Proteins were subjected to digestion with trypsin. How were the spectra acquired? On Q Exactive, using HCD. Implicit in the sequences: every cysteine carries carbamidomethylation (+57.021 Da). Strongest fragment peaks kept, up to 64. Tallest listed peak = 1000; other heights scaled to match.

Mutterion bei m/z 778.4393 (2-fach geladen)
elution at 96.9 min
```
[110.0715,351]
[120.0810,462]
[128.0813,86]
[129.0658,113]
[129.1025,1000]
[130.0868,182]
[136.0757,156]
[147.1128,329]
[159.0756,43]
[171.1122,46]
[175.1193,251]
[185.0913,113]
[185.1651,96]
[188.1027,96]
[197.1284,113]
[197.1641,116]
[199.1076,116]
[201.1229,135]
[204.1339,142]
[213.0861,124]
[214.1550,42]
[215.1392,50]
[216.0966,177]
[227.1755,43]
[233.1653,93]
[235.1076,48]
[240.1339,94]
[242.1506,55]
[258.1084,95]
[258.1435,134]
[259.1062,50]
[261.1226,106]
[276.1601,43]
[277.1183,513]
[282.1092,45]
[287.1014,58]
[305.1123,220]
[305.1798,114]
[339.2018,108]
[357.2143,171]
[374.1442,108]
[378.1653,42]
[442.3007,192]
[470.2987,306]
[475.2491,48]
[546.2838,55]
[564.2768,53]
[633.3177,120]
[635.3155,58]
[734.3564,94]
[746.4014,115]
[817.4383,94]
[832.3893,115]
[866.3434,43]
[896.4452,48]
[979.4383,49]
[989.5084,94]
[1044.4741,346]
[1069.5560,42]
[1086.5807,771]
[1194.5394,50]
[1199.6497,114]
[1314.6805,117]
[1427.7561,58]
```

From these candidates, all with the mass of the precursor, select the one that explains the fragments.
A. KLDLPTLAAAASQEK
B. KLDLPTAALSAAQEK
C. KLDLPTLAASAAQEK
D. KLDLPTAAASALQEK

Answer B: KLDLPTAALSAAQEK. Count the b and y ions that match: 10 for A, 14 for B, 12 for C and 11 for D.

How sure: very strong
Peak labels:
147.1128 → y1 +K
276.1601 → y2 +E
475.2491 → y4 +AQ
546.2838 → y5 +A
633.3177 → y6 +S
746.4014 → y7 +L
817.4383 → y8 +A
989.5084 → y10 +TA
1086.5807 → y11 +P
1199.6497 → y12 +L
1314.6805 → y13 +D
1427.7561 → y14 +L
357.2143 → b3 +KLD
470.2987 → b4 +L
129.1025 → y1-H2O
130.0868 → y1-NH3
258.1435 → y2-H2O
1069.5560 → y11-NH3
339.2018 → b3-H2O
442.3007 → a4